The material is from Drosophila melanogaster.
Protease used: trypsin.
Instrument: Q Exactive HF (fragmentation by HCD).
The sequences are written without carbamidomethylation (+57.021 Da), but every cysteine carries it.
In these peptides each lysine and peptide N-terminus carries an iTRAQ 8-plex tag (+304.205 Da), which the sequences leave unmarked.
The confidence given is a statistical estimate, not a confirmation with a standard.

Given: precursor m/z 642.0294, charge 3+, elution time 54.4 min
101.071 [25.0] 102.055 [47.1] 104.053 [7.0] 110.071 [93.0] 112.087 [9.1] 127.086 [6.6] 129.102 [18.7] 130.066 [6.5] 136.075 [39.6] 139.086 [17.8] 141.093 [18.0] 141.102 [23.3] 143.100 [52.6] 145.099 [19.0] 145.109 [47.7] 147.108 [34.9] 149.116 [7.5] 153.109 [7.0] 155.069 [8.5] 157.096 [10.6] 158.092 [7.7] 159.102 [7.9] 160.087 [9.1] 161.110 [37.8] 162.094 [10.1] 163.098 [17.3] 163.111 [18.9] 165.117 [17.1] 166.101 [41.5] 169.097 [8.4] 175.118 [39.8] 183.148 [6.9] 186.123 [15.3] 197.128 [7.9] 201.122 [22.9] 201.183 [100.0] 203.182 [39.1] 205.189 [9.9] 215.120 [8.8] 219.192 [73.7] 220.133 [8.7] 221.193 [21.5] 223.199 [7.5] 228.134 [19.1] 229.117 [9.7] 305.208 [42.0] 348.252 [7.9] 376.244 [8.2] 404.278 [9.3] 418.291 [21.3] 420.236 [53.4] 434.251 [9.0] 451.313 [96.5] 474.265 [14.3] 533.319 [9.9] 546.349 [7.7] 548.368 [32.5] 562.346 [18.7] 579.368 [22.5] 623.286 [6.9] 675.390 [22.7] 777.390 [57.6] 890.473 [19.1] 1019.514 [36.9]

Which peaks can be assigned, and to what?
451.313 is y_1; 579.368 is y_2; 420.236 is b_1; 533.319 is b_2; 777.390 is b_4; 890.473 is b_5; 1019.514 is b_6; 562.346 is y_2-NH3; 101.071 is imm. Q; 102.055 is imm. E; 305.208 is tag ion

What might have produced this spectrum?
  DIEDLELNVQK	secure

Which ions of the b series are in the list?
b1, b2, b4, b5 and b6.

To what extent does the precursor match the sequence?
The computed m/z is 642.0331; the error is therefore -5.7 ppm.

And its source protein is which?
Myosin heavy chain, muscle (Mhc, P05661), residues 952 to 962 (not unique: other genes encoding it, 2).

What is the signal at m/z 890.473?
Ion: b_5. m/z: 890.473. Corresponds to the first 5 residues (DIEDL), charge 1+.